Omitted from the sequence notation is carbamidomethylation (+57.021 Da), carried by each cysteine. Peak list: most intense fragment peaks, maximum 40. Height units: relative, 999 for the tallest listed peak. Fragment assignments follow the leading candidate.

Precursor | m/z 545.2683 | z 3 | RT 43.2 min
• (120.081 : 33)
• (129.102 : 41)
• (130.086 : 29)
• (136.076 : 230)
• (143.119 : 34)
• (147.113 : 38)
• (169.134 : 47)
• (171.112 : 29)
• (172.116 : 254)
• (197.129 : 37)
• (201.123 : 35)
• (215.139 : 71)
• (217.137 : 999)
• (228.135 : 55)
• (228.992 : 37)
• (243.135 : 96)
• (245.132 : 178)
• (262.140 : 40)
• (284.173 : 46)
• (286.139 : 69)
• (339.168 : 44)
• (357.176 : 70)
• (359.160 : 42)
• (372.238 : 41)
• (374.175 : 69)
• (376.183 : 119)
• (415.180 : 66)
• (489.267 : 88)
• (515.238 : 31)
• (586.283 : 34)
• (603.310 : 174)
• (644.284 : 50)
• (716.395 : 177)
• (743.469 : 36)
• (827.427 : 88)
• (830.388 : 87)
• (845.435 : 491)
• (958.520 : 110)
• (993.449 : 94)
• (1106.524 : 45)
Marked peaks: y1 +K at 147.113, y2 +H at 284.173, y4 +AC at 515.238, y5 +E at 644.284, y9 at 1106.524, b2 +IG at 171.112, b3 +D at 286.139, y1-H2O at 129.102, y1-NH3 at 130.086, a2 at 143.119, immonium Y at 136.076
Likeliest peptide: IGDLEVYSLEACHK
How sure: 0.90
Chemical formula: C71H112N18O24S | Mass error: +0.8 ppm | Bonds covered: 7 of 13 | Order not shown by the fragments: I1-G2, L4-E5, V6-L9, A11-C12

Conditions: Recorded for this sample: organism: Metallosphaera javensis and Candidatus Micrarchaeota ARM-1; material: whole cells; treatment: co-culture with symbiont ARM-1. The protease here was trypsin. The instrument in this experiment was Orbitrap Exploris 480; ions were fragmented by HCD.